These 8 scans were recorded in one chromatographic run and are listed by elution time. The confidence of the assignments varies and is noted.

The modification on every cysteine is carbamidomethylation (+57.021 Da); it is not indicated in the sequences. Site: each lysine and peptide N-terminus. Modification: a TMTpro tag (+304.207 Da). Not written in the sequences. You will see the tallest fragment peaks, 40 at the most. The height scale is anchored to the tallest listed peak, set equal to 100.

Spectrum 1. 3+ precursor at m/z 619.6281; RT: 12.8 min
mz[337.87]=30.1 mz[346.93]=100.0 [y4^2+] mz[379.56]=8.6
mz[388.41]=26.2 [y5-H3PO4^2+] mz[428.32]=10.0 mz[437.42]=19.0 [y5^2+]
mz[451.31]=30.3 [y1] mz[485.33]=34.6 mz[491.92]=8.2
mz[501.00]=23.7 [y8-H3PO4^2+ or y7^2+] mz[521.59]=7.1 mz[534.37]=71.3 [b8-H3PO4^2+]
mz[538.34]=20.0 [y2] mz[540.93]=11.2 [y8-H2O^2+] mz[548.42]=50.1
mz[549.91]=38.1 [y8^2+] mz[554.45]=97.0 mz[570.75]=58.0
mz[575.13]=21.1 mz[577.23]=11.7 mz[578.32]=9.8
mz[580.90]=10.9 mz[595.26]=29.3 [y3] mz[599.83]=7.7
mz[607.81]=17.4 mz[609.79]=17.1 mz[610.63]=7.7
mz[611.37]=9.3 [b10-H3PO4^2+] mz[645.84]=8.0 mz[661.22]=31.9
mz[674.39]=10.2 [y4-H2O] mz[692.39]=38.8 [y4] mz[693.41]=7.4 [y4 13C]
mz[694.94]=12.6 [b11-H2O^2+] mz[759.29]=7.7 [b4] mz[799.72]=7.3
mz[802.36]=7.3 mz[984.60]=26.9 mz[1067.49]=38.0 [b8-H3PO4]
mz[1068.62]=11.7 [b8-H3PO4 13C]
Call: GSET[Phospho]PGAT[Phospho]PGSK
P(correct): 60%
Other candidates: GS[Phospho]ETPGAT[Phospho]PGSK (35%)
Source protein: Splicing factor 3B subunit 1 (Sf3b1, Q99NB9); Organism: Mus musculus

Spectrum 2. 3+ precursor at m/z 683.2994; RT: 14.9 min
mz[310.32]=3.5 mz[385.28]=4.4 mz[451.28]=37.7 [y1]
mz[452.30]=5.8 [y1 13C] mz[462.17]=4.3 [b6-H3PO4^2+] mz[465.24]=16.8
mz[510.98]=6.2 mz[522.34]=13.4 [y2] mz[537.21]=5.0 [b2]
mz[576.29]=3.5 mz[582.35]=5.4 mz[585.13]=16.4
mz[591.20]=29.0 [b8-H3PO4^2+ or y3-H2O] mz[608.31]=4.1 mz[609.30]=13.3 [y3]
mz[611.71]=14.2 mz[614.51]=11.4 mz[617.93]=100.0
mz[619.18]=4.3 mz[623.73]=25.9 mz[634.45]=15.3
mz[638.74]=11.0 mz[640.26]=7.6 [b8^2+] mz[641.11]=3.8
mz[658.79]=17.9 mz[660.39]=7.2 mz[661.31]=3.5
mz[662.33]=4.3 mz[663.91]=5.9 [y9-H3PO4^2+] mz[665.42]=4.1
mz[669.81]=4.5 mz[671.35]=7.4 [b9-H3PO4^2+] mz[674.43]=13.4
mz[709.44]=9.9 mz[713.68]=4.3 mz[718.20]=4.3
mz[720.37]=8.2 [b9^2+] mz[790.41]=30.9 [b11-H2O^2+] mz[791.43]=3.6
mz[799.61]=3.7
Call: TMSS[Phospho]DDEECSAK
P(correct): 55%
Other candidates: TMS[Phospho]SDDEECSAK (35%); T[Phospho]MSSDDEECSAK (10%)
Source protein: Integrator complex subunit 10 (Ints10, Q8K2A7); Organism: Mus musculus

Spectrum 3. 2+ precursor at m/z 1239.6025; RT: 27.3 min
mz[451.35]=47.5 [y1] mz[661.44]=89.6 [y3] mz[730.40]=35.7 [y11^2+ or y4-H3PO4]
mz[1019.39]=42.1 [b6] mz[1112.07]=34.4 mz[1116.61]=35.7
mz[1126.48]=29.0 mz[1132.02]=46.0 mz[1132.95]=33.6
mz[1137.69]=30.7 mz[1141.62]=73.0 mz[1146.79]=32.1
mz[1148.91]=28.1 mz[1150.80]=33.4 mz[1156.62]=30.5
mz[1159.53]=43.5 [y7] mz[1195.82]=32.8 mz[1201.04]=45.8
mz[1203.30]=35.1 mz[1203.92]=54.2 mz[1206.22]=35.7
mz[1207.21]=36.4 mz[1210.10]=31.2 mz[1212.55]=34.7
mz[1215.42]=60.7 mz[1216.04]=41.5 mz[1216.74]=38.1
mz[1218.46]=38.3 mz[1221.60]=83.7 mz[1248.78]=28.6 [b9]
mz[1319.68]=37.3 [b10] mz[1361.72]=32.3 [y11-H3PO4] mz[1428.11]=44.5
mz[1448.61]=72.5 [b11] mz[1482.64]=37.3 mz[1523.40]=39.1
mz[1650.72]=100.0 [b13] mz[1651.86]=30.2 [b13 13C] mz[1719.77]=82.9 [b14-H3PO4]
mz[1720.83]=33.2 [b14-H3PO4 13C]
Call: DEVQNEGTAAESDS[Phospho]PLK
P(correct): 98%
Other candidates: n/a
Intensity explained: 38%; Source protein: Cell cycle and apoptosis regulator protein 2 (Ccar2, Q8VDP4); Organism: Mus musculus

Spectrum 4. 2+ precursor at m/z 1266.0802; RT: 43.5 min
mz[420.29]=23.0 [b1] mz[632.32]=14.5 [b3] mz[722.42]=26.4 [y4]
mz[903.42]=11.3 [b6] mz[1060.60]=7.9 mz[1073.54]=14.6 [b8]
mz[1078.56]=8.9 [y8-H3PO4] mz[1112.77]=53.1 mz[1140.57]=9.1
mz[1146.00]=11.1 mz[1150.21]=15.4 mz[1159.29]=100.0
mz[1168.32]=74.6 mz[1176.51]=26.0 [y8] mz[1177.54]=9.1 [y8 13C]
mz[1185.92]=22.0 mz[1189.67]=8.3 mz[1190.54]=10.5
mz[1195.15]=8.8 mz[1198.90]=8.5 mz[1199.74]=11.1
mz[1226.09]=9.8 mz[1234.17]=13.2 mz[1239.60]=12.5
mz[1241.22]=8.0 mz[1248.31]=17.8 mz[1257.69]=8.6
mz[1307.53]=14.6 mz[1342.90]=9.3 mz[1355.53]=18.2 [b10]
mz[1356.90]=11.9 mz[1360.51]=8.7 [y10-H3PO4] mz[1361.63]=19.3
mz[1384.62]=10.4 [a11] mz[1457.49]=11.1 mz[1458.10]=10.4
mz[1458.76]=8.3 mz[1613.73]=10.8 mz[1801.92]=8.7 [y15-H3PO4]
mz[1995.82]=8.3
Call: DPDSALGIS[Phospho]DGETS[Phospho]PSSK
P(correct): 80%
Other candidates: DPDSALGIS[Phospho]DGET[Phospho]SPSSK (5%); something unlisted (15%)
Source protein: Cordon-bleu protein-like 1 (Cobll1, Q3UMF0); Organism: Mus musculus

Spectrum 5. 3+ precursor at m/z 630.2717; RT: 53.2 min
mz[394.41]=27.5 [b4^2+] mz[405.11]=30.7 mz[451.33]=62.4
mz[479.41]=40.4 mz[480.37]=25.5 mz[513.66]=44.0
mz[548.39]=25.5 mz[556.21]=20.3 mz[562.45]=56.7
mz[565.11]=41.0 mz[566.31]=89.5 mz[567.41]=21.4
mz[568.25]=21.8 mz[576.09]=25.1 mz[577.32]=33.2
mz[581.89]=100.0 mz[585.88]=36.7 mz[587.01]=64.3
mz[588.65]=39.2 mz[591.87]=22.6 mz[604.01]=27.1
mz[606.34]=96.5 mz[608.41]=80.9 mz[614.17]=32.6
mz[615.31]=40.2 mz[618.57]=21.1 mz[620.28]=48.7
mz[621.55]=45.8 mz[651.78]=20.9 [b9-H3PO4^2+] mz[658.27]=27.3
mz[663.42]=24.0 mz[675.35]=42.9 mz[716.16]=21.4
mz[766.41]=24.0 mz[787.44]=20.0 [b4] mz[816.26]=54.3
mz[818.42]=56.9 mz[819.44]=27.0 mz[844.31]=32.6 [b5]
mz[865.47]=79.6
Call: FTYAGIDCS[Phospho]AEEAA
P(correct): 60%
Other candidates: something unlisted (40%)

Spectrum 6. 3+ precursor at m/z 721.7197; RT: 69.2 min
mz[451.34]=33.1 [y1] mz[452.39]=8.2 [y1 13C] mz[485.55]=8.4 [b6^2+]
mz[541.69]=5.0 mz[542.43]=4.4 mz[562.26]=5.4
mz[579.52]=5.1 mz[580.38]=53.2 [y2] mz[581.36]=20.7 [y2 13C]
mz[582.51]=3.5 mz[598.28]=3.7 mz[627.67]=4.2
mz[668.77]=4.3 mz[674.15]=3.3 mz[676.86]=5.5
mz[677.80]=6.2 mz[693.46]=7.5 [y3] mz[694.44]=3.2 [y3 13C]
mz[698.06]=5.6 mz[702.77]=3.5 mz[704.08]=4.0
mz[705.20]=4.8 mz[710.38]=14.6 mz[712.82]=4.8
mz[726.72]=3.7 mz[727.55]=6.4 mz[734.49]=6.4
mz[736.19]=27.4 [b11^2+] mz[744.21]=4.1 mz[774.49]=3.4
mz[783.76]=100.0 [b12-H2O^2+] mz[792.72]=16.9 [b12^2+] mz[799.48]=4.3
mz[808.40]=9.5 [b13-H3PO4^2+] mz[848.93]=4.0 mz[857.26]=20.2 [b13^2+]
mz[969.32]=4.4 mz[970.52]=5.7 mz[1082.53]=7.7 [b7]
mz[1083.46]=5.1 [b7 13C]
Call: SS[Phospho]PSLLIDGDTLEK
P(correct): 60%
Other candidates: SSPS[Phospho]LLIDGDTLEK (25%); S[Phospho]SPSLLIDGDTLEK (5%)
Source protein: FYVE, RhoGEF and PH domain-containing protein 5 (Fgd5, Q80UZ0); Organism: Mus musculus

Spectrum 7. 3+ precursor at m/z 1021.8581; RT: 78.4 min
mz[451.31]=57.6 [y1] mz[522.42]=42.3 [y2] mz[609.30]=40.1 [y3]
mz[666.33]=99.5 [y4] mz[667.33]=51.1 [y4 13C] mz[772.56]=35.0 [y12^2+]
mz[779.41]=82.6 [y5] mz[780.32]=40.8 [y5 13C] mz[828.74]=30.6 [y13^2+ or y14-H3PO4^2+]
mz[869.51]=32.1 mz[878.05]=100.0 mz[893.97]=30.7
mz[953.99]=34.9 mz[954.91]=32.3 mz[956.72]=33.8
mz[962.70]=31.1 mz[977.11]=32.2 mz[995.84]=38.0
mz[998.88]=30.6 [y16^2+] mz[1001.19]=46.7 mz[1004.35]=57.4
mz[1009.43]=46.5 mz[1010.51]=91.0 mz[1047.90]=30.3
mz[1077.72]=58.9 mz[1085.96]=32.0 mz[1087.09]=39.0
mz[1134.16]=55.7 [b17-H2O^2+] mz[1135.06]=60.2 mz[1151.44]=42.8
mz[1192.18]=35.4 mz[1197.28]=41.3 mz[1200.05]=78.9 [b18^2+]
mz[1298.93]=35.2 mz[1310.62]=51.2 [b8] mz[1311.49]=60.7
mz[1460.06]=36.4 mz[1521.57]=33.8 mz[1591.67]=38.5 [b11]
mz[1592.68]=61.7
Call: DYEIENQNPLAS[Phospho]PTNTLLGSAK
P(correct): 65%
Other candidates: DYEIENQNPLASPTNT[Phospho]LLGSAK (25%); DYEIENQNPLASPT[Phospho]NTLLGSAK (5%)
Source protein: FMR1-interacting protein NUFIP2 (Nufip2, Q5F2E7); Organism: Mus musculus

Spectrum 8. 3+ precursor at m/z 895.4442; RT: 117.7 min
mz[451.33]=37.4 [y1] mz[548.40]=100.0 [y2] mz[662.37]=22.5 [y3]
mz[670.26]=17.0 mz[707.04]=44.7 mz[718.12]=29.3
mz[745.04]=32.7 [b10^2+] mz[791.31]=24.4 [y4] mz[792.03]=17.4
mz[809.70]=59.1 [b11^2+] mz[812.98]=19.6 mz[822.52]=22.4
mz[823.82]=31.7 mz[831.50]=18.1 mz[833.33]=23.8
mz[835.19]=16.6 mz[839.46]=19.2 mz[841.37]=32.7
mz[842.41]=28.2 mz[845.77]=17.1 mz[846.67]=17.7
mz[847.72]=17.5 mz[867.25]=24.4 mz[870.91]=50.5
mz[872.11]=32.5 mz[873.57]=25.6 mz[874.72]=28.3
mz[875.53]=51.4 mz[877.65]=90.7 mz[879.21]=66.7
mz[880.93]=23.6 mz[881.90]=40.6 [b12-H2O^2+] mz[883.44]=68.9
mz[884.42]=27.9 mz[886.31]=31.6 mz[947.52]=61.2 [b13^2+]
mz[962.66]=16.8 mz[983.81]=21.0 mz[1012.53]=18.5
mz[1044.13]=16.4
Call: GITWGEDT[Phospho]LMEYLENPK
P(correct): 45%
Other candidates: GIT[Phospho]WGEDTLMEYLENPK (40%); something unlisted (15%)
Source protein: Cytochrome c, somatic (Cycs, P62897); Organism: Mus musculus

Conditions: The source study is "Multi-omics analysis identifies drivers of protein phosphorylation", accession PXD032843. Taxonomy: Mus musculus. Sample conditions: strain: Collaborative Cross strains (mixed in multiplex); material: kidney; treatment: fasted 6 hours; extract: Fe-NTA phosphopeptide enrichment; multiplexed samples: male and female mice of 58 Collaborative Cross strains plus pooled reference. Protease used: Lys-C. Fragmentation: CID. Low-resolution MS/MS; allow 0.5 m/z on fragment masses.